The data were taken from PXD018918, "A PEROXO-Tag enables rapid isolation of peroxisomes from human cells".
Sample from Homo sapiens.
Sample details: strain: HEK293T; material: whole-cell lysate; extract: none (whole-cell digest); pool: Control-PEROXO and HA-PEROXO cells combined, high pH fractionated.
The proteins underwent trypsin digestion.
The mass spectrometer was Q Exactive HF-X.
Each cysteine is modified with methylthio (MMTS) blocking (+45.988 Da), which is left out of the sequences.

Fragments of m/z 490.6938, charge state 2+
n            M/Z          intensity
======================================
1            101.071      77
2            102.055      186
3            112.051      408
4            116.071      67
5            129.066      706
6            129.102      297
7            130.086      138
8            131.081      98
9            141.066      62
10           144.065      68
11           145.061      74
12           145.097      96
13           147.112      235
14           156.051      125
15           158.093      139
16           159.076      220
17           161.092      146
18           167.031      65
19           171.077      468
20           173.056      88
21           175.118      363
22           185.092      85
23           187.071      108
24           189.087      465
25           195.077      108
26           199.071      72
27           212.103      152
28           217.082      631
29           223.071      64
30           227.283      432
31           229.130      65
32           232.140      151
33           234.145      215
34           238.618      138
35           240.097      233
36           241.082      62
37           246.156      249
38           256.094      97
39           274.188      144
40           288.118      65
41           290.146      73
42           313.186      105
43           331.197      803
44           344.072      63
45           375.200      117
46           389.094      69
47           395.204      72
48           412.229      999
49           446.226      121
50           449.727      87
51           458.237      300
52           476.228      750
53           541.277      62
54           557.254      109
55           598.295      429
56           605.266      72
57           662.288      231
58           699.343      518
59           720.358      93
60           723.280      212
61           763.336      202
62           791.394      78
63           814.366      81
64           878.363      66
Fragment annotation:
147.112  y1 +K
234.145  y2 +S
331.197  y3 +P
446.226  y4 +D
723.280  y6 +CQ
129.102  y1-18
130.086  y1-17
313.186  y3-18
557.254  y5-17
240.097  b2-18
241.082  b2-17
389.094  b3-18
102.055  a1
101.071  Q immonium
Sequences that fit:
1. EQCQDPSK | 99%
Modifications: only the fixed ones; Molecular formula: C37H61N11O16S2; Mass error: -0.9 ppm; Bonds covered: 5 of 7; Protein: Nicastrin (NCSTN, Q92542); Location: 584-591; Neutral mass: 979.373 Da; Order taken from the database: E1-Q2, C3-Q4